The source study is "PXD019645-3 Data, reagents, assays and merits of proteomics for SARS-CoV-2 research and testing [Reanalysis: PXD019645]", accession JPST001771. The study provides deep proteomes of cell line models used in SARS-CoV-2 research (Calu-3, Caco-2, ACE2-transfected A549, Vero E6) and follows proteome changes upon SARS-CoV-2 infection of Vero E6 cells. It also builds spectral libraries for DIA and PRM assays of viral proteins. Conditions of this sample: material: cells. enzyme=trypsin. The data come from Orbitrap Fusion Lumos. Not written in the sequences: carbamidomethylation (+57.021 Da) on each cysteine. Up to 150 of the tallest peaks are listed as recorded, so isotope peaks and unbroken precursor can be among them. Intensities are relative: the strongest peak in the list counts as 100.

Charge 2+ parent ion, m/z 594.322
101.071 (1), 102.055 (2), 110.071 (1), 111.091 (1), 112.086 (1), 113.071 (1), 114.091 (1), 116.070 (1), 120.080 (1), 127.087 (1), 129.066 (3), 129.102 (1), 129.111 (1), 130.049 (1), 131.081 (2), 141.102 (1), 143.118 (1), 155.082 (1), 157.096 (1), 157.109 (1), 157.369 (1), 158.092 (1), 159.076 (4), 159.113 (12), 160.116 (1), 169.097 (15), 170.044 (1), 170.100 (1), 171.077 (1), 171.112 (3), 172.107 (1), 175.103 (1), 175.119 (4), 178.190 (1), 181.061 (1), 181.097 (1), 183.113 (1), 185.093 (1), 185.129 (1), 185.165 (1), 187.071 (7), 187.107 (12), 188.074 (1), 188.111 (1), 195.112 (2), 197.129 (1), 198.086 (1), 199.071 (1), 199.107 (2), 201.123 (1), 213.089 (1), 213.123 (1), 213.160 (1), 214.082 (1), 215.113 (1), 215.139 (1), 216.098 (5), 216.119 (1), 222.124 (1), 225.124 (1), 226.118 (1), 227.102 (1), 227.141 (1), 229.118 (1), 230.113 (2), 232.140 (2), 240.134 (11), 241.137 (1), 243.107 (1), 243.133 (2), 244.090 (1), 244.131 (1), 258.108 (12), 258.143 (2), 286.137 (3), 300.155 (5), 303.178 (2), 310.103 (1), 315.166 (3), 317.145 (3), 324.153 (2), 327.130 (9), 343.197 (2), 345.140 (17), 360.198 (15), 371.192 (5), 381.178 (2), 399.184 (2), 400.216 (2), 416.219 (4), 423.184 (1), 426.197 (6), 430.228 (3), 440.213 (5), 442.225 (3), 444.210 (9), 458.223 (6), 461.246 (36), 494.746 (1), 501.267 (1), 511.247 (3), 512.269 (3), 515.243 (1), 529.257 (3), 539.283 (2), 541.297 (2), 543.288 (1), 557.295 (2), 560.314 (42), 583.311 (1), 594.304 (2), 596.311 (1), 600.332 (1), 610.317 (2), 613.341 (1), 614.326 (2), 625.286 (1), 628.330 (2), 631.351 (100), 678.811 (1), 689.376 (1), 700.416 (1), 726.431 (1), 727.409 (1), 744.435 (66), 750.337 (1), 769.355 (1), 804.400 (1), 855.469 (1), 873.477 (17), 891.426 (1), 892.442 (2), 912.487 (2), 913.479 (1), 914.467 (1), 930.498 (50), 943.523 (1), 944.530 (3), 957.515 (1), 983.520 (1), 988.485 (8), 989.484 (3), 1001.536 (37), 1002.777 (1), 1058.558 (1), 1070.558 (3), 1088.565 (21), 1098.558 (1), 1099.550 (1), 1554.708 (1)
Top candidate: VSAGEIAVTGAGR
P(correct): 99%
PTMs: none
Formula: C49H86N16O18
Calculated mass: 1186.6306 Da
Matched intensity: 83%
Cleavages seen: 12 of 12
Labelled peaks: 631.351 y7+, 744.435 y8+, 930.498 y10+, 560.314 y6+, 1001.536 y11+, 461.246 y5+, 1088.565 y12+, 873.477 y9+, 345.140 internal-SAGE, 360.198 y4+, 169.097 b2-H2O+, 258.108 internal-AGE, 187.107 b2+, 159.113 a2+, 240.134 b3-H2O+, 444.210 b5+, 187.071 internal-GE, 426.197 b5-H2O+, 300.155 internal-GEI, 371.192 internal-AGEI, 216.098 internal-SAG, 175.119 y1+, 159.076 internal-SA, 1070.558 y12-H2O+, 315.166 b4+, 171.112 internal-AV, 129.066 internal-AG, 628.330 b7+, 232.140 y2+, 131.081 internal-SA-CO, 610.317 b7-H2O+, 614.326 y7-NH3+, 539.283 b6-H2O+, 303.178 y3+, 243.133 internal-EI, 102.055 Imm-E, 557.295 b6+, 230.113 internal-TGA, 258.143 b3+, 912.487 y10-H2O+, 185.129 internal-IA, 855.469 y9-H2O+, 613.341 y7-H2O+, 215.113 y2-NH3+, 158.092 y1-NH3+, 983.520 y11-H2O+, 543.288 y6-NH3+, 241.137 b3-H2O+ isotope, 913.479 y10-NH3+, 170.100 b2-H2O+ isotope, 501.267 y11++, 215.139 internal-EI-CO, 188.111 b2+ isotope, 198.086 internal-SAG-H2O, 201.123 internal-VT, 188.074 internal-GE isotope, 726.431 y8-H2O+, 160.116 a2+ isotope, 600.332 a7+, 157.109 y1-H2O+, 216.119 y2-NH3+ isotope, 101.071 internal-AG-CO, 112.086 Imm-R-NH3, 143.118 internal-AV-CO, 225.124 internal-EI-H2O, 183.113 internal-VT-H2O